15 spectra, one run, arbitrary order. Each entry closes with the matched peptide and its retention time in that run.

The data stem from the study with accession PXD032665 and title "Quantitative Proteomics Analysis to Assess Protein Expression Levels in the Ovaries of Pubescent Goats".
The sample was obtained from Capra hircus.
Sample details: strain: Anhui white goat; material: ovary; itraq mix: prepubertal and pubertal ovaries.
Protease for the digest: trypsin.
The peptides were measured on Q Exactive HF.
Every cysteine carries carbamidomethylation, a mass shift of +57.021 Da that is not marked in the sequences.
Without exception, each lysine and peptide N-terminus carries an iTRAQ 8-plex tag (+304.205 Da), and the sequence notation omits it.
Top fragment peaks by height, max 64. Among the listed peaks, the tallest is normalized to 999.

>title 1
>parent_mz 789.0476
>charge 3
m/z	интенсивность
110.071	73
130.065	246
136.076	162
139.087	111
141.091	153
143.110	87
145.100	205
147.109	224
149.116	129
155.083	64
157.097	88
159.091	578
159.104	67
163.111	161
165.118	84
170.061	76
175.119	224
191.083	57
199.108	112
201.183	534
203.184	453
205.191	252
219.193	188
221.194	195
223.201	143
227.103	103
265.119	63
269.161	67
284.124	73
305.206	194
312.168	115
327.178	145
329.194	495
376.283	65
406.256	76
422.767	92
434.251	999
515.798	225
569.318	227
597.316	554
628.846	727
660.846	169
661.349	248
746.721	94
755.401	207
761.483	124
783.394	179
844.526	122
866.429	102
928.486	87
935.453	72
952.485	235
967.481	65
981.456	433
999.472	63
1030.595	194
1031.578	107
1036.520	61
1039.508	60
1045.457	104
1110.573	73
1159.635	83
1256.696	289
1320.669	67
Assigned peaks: y1 +R = 175.119 | y3 +PG = 329.194 | y4 +K = 761.483 | y9 = 1320.669 | y9++ = 660.846 | b1 +E = 434.251 | b2 +Y = 597.316 | b3 +W = 783.394 | b5 +M[Oxidation]D = 1045.457 | y3-NH3 = 312.168 | y5-CH4SO = 844.526 | y7-CH4SO = 1030.595 | y8-CH4SO = 1159.635 | y9-CH4SO++ = 628.846 | b4-CH4SO = 866.429 | b5-CH4SO = 981.456 | a1 = 406.256 | a2 = 569.318 | a3 = 755.401 | int. PEG = 284.124 | immonium Y = 136.076 | immonium W = 159.091 | y9++ M+1 = 661.349
Best hit: EYWM[Oxidation]DPEGEM[Oxidation]KPGR
Est. probability: 99%
RT (min): 31.8

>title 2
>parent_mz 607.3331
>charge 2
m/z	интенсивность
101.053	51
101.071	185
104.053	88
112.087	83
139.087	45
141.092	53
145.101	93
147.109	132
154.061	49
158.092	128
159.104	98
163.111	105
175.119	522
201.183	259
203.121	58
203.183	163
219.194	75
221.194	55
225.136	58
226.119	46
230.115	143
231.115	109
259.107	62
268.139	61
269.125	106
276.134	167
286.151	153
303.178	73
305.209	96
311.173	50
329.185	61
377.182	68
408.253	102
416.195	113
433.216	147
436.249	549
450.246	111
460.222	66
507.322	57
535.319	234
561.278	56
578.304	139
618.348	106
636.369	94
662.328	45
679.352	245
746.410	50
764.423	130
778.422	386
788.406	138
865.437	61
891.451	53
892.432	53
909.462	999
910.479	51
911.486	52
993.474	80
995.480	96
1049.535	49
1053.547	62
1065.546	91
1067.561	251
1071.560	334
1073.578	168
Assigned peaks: y1 +R = 175.119 | y2 +Q = 303.178 | y3 +F = 450.246 | y4 +Q = 578.304 | y5 +T = 679.352 | y6 +V = 778.422 | b1 +M = 436.249 | b2 +V = 535.319 | b3 +T = 636.369 | b4 +Q = 764.423 | y1-NH3 = 158.092 | y2-NH3 = 286.151 | y3-NH3 = 433.216 | y4-NH3 = 561.278 | y5-NH3 = 662.328 | b4-H2O = 746.410 | a2 = 507.322 | int. TQ = 230.115 | int. QF = 276.134 | int. TQF = 377.182 | immonium Q = 101.071 | immonium M = 104.053 | immonium R-NH3 = 112.087
Best hit: MVTQFQR
Est. probability: 99%
RT (min): 33.7

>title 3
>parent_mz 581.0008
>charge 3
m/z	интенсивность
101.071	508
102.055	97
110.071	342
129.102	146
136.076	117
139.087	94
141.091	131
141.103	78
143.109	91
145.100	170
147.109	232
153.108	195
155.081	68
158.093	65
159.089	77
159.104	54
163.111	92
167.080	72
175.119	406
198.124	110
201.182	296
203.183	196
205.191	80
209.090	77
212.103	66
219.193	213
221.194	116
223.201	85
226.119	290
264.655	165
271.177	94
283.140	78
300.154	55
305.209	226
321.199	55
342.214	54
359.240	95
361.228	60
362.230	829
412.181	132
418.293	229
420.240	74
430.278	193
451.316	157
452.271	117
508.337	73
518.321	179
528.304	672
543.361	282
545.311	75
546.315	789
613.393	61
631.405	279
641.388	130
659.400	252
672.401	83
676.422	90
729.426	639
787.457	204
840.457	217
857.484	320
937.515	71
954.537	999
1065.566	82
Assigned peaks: y1 +R = 175.119 | y3 +AL = 359.240 | y4 +A = 430.278 | y5 +L = 543.361 | y6 +E = 672.401 | y7 +G = 729.426 | y8 +Q = 857.484 | y9 +P = 954.537 | b1 +G = 362.230 | b3 +PS = 546.315 | b4 +L = 659.400 | b5 +Q = 787.457 | y1-NH3 = 158.093 | y2-NH3 = 271.177 | y3-NH3 = 342.214 | y8-NH3 = 840.457 | y8-H2O++ = 420.240 | y9-NH3 = 937.515 | y10-NH3 = 1065.566 | b3-H2O = 528.304 | b4-H2O = 641.388 | a3 = 518.321 | a4 = 631.405 | int. QP-CO = 198.124 | int. QP = 226.119 | int. PQG = 283.140 | int. GEL = 300.154 | int. PQGE = 412.181 | immonium Q = 101.071 | immonium E = 102.055
Best hit: GPSLQPQGELAALR
Est. probability: 99%
RT (min): 42.6

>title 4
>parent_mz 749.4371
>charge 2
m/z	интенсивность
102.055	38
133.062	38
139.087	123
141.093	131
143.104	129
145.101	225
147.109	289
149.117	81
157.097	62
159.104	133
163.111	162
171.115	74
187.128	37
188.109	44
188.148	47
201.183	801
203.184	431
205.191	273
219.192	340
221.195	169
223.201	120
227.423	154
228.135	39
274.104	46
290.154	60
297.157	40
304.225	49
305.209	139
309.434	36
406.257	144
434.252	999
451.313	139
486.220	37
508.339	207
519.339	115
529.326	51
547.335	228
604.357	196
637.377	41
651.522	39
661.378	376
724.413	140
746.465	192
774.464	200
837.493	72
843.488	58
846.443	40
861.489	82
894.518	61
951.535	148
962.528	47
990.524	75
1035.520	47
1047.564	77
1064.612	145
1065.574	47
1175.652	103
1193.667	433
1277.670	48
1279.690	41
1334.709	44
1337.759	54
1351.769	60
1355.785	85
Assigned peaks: y1 +K = 451.313 | y2 +G = 508.339 | y3 +E = 637.377 | y4 +S = 724.413 | y5 +L = 837.493 | y6 +G = 894.518 | y7 +G = 951.535 | y8 +L = 1064.612 | b1 +E = 434.252 | b2 +L = 547.335 | b3 +G = 604.357 | b4 +G = 661.378 | b5 +L = 774.464 | b6 +S = 861.489 | b7 +E = 990.524 | b8 +G = 1047.564 | b2-H2O = 529.326 | b6-H2O = 843.488 | a1 = 406.257 | a2 = 519.339 | a5 = 746.465 | int. SEG = 274.104 | immonium E = 102.055 | cleaved tag = 305.209
Best hit: ELGGLSEGK
Est. probability: 99%
RT (min): 33.3

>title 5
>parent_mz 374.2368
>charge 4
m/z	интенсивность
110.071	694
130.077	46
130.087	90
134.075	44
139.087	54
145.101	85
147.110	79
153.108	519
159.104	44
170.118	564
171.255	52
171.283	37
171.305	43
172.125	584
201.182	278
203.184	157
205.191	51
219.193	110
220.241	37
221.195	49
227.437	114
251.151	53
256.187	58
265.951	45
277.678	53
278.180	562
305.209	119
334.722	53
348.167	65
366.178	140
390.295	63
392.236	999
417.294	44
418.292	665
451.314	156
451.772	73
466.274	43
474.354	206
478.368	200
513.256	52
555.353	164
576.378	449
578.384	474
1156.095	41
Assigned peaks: y1 +K = 451.314 | b1 +I = 418.292 | b2 +H = 555.353 | b2++ = 278.180 | b3++ +L = 334.722 | b4++ +D = 392.236 | a1 = 390.295 | int. HLD = 366.178 | immonium H = 110.071 | cleaved tag = 305.209
Best hit: IHLDFLK
Est. probability: 95%
RT (min): 45.0

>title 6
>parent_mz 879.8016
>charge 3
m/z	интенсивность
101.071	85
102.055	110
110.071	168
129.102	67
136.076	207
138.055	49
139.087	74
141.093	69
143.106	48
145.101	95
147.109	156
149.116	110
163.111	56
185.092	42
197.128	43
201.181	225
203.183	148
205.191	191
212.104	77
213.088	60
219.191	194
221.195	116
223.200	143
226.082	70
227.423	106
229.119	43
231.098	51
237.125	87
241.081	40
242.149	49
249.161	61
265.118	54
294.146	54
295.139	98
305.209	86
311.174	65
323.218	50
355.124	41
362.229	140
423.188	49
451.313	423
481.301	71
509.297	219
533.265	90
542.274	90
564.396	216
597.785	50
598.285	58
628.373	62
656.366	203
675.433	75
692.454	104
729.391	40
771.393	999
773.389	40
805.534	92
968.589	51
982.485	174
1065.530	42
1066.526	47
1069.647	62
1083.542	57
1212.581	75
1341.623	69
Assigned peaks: y1 +K = 451.313 | y2 +L = 564.396 | y3 +Q = 692.454 | y4 +L = 805.534 | y5 +Y = 968.589 | y6 +T = 1069.647 | b1 +G = 362.229 | b2 +F = 509.297 | b3 +F = 656.366 | b4 +D = 771.393 | b6 +PN = 982.485 | b7 +T = 1083.542 | b8 +E = 1212.581 | b9 +E = 1341.623 | y3-NH3 = 675.433 | b7-H2O = 1065.530 | a2 = 481.301 | a3 = 628.373 | int. LQ = 242.149 | int. FF = 295.139 | immonium Q = 101.071 | immonium E = 102.055 | immonium Y = 136.076 | cleaved tag = 305.209 | b7-H2O M+1 = 1066.526
Best hit: GFFDPNTEENLTYLQLK
Est. probability: 99%
RT (min): 55.1

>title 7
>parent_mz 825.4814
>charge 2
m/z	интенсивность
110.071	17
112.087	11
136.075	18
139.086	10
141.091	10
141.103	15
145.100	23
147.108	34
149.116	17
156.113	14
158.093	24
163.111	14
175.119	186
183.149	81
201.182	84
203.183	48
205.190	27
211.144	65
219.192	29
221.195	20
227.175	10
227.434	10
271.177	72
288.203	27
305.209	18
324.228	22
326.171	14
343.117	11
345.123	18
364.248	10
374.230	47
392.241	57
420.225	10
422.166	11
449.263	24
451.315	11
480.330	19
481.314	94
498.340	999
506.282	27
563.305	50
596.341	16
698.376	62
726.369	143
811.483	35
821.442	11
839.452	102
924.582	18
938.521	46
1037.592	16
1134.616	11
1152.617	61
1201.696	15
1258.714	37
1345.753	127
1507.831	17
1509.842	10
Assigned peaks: y1 +R = 175.119 | y2 +L = 288.203 | y4 +PI = 498.340 | y8 = 924.582 | y11 +GGY = 1201.696 | y12 +G = 1258.714 | b1 +S = 392.241 | b2 +G = 449.263 | b3 +G = 506.282 | b4 +G = 563.305 | b5 +Y = 726.369 | b6 +I = 839.452 | b7 +V = 938.521 | b8 +V = 1037.592 | b9 +D = 1152.617 | y1-NH3 = 158.093 | y2-NH3 = 271.177 | y4-H2O = 480.330 | y4-NH3 = 481.314 | y5-NH3 = 596.341 | b6-H2O = 821.442 | b9-H2O = 1134.616 | a1 = 364.248 | a5 = 698.376 | int. PI-CO = 183.149 | int. PI = 211.144 | int. IL = 227.175 | int. PIL = 324.228 | int. DPI = 326.171 | immonium R-NH3 = 112.087 | immonium Y = 136.075 | cleaved tag = 305.209
Best hit: SGGGYIVVDPILR
Est. probability: 99%
RT (min): 48.6

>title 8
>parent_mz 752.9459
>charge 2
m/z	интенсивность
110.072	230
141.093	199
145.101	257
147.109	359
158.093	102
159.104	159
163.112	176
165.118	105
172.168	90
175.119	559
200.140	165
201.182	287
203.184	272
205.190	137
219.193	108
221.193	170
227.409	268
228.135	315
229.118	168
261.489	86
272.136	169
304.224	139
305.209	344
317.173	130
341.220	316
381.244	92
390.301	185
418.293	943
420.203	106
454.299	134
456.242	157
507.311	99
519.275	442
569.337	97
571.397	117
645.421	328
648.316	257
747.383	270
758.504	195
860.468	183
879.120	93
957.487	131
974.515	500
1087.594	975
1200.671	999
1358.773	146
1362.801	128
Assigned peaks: y1 +R = 175.119 | y3 +MN = 420.203 | y4 +V = 519.275 | y5 +E = 648.316 | y6 +V = 747.383 | y7 +I = 860.468 | y8 +N = 974.515 | y9 +I = 1087.594 | b1 +I = 418.293 | b3 +IN = 645.421 | b4 +I = 758.504 | y1-NH3 = 158.093 | y2-NH3 = 272.136 | y8-NH3 = 957.487 | a1 = 390.301 | int. IN-CO = 200.140 | int. IN = 228.135 | int. VE = 229.118 | int. INI = 341.220 | int. NIVE = 456.242
Best hit: IINIVEVMNR
Est. probability: 99%
RT (min): 57.4

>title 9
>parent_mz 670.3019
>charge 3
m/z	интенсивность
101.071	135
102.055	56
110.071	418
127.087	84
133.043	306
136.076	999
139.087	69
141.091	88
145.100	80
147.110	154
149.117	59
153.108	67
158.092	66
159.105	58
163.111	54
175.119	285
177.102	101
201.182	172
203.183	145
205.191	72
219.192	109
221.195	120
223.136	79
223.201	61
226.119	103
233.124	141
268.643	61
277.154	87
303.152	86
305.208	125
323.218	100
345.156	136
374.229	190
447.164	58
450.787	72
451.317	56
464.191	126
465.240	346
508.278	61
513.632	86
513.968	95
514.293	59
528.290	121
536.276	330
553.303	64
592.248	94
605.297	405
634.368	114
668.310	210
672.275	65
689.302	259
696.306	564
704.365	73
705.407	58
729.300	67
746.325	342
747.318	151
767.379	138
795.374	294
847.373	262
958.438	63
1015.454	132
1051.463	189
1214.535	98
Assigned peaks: y1 +R = 175.119 | y3 +CE = 464.191 | y4 +Q = 592.248 | y5 +P = 689.302 | y5++ = 345.156 | y6 +G = 746.325 | y7 +T = 847.373 | y9 +GF = 1051.463 | y10 +Y = 1214.535 | b1 +C = 465.240 | b2 +A = 536.276 | b3 +C = 696.306 | b4 +V = 795.374 | b5 +Y = 958.438 | b6 +G = 1015.454 | y1-NH3 = 158.092 | y3-NH3 = 447.164 | y5-NH3 = 672.275 | y6-NH3 = 729.300 | a2 = 508.278 | a3 = 668.310 | a4 = 767.379 | int. PQ = 226.119 | immonium Q = 101.071 | immonium E = 102.055 | immonium C(cam) = 133.043 | immonium Y = 136.076
Best hit: CACVYGFTGPQCER
Est. probability: 99%
RT (min): 37.0

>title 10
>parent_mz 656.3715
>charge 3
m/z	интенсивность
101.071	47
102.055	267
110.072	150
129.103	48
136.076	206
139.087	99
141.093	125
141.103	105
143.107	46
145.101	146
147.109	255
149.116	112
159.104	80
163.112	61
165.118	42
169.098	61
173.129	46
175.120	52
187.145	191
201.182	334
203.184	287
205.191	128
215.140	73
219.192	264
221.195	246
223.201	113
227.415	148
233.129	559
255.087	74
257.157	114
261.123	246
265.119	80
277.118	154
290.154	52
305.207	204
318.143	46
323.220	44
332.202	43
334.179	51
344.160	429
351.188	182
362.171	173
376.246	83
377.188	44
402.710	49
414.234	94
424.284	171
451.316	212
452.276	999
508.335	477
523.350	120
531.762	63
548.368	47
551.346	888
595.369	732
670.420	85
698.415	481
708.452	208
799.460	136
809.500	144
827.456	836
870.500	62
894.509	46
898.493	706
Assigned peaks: y1 +K = 451.316 | y2 +G = 508.335 | y3 +S = 595.369 | y4 +L = 708.452 | y5 +T = 809.500 | b1 +F = 452.276 | b2 +V = 551.346 | b3 +F = 698.415 | b4 +E = 827.456 | b5 +A = 898.493 | a1 = 424.284 | a2 = 523.350 | a3 = 670.420 | a4 = 799.460 | a5 = 870.500 | int. AP-CO = 141.103 | int. AP = 169.098 | int. TL-CO = 187.145 | int. TL = 215.140 | int. PY-CO = 233.129 | int. PY = 261.123 | int. YT = 265.119 | int. FE = 277.118 | int. PYT-H2O = 344.160 | int. PYT = 362.171 | immonium E = 102.055 | immonium Y = 136.076
Best hit: FVFEAPYTLSGK
Est. probability: 99%
RT (min): 52.4

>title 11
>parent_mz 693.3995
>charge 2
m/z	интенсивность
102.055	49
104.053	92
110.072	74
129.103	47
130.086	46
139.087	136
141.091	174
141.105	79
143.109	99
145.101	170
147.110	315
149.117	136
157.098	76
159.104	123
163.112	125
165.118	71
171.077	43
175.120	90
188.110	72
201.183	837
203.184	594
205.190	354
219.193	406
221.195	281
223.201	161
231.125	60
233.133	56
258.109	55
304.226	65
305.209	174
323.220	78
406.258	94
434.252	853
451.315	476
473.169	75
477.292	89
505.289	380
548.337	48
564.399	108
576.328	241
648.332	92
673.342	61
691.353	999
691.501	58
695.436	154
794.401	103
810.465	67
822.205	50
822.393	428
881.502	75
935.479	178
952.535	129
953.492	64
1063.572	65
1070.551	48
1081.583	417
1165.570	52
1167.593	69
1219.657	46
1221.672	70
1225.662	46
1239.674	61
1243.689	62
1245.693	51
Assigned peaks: y1 +K = 451.315 | y2 +L = 564.399 | y3 +M = 695.436 | y4 +D = 810.465 | y5 +A = 881.502 | y6 +A = 952.535 | b1 +E = 434.252 | b2 +A = 505.289 | b3 +A = 576.328 | b4 +D = 691.353 | b5 +M = 822.393 | b6 +L = 935.479 | b4-H2O = 673.342 | a1 = 406.258 | a2 = 477.292 | a3 = 548.337 | a5 = 794.401 | int. AAD = 258.109 | immonium E = 102.055 | immonium M = 104.053 | cleaved tag = 305.209
Best hit: EAADMLK
Est. probability: 99%
RT (min): 33.2

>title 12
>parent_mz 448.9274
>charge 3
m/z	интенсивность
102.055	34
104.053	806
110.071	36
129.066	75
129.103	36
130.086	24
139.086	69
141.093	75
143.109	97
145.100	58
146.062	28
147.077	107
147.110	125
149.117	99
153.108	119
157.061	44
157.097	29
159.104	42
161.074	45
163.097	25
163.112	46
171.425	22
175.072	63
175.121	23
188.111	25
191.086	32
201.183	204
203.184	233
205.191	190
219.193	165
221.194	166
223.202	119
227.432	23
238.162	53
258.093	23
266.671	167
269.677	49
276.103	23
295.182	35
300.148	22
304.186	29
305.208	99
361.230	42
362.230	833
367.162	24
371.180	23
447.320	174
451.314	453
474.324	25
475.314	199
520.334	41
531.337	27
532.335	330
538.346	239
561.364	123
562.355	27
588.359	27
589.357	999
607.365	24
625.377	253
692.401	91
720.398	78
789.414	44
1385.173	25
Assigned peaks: y1 +K = 451.314 | y2 +S = 538.346 | y2++ = 269.677 | y3 +S = 625.377 | b1 +G = 362.230 | b2 +L = 475.314 | b3 +G = 532.335 | b4 +G = 589.357 | b5 +M = 720.398 | y2-H2O = 520.334 | y3-H2O = 607.365 | y3-H2O++ = 304.186 | b6-H2O = 789.414 | a2 = 447.320 | a4 = 561.364 | a5 = 692.401 | immonium M = 104.053 | cleaved tag = 305.208
Best hit: GLGGMSSK
Est. probability: 99%
RT (min): 28.4

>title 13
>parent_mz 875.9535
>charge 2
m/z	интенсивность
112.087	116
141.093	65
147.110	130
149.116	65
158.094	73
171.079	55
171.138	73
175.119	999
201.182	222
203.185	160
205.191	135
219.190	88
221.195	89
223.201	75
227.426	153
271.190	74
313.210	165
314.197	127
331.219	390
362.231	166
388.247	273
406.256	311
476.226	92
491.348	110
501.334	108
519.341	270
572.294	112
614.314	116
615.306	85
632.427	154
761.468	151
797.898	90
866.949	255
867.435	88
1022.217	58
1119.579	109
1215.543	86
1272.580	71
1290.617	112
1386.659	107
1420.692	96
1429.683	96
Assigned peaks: y1 +R = 175.119 | y2 +R = 331.219 | b1 +T = 406.256 | b2 +L = 519.341 | b3 +I = 632.427 | b4 +E = 761.468 | b8 = 1119.579 | b10 +WD = 1420.692 | y1-NH3 = 158.094 | y2-H2O = 313.210 | y2-NH3 = 314.197 | y4-H2O = 614.314 | y4-NH3 = 615.306 | y10-NH3 = 1215.543 | b2-H2O = 501.334 | a2 = 491.348 | precursor-H2O++ = 866.949 | precursor-NH3++ = 867.435 | immonium R-NH3 = 112.087
Best hit: TLIEEGGDWDRR
Est. probability: 99%
RT (min): 36.4

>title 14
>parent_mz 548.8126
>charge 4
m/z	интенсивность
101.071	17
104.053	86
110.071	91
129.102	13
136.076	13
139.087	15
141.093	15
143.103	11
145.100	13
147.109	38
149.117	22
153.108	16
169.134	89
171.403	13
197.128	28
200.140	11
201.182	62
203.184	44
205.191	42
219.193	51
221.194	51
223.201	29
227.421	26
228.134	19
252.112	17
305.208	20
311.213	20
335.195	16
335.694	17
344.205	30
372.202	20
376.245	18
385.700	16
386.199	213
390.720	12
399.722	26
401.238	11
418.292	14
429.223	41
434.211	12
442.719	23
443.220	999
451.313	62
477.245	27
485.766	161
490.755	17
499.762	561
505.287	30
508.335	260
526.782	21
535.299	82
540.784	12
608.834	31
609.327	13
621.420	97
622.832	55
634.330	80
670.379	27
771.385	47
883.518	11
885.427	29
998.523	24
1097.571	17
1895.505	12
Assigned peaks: y1 +K = 451.313 | y2 +G = 508.335 | y3 +I = 621.420 | y3++ = 311.213 | b1 +A = 376.245 | b2 +E = 505.287 | b3 +E = 634.330 | b4 +H = 771.385 | b4++ = 386.199 | b5 +N = 885.427 | b5++ = 443.220 | b6 +I = 998.523 | b6++ = 499.762 | b7 +V = 1097.571 | b8++ +F = 622.832 | b5-H2O++ = 434.211 | b6-H2O++ = 490.755 | b7-NH3++ = 540.784 | int. PV-CO = 169.134 | int. PV = 197.128 | int. NI = 228.134 | immonium M = 104.053 | immonium H = 110.071 | cleaved tag = 305.208
Best hit: AEEHNIVFMPVIGK
Est. probability: 99%
RT (min): 47.2

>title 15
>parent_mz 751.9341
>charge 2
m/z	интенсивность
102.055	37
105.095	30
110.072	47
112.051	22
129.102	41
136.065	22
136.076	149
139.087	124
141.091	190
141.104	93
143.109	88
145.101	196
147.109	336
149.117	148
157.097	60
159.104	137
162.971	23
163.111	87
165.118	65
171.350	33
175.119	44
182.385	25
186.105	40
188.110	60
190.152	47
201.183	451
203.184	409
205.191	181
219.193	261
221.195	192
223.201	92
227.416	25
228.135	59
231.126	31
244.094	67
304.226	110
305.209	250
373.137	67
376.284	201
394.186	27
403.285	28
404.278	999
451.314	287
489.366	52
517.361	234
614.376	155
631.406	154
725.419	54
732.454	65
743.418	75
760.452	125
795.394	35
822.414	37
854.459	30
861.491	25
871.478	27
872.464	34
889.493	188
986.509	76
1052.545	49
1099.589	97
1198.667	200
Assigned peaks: y1 +K = 451.314 | y2 +Y = 614.376 | y3 +E = 743.418 | y4 +E = 872.464 | y5 +N = 986.509 | y6 +I = 1099.589 | b1 +V = 404.278 | b2 +I = 517.361 | b3 +N = 631.406 | b4 +E = 760.452 | b5 +E = 889.493 | b6 +Y = 1052.545 | y3-H2O = 725.419 | y4-H2O = 854.459 | b5-H2O = 871.478 | a1 = 376.284 | a2 = 489.366 | a4 = 732.454 | a5 = 861.491 | immonium E = 102.055 | immonium Y = 136.076 | cleaved tag = 305.209
Best hit: VINEEYK
Est. probability: 99%
RT (min): 32.0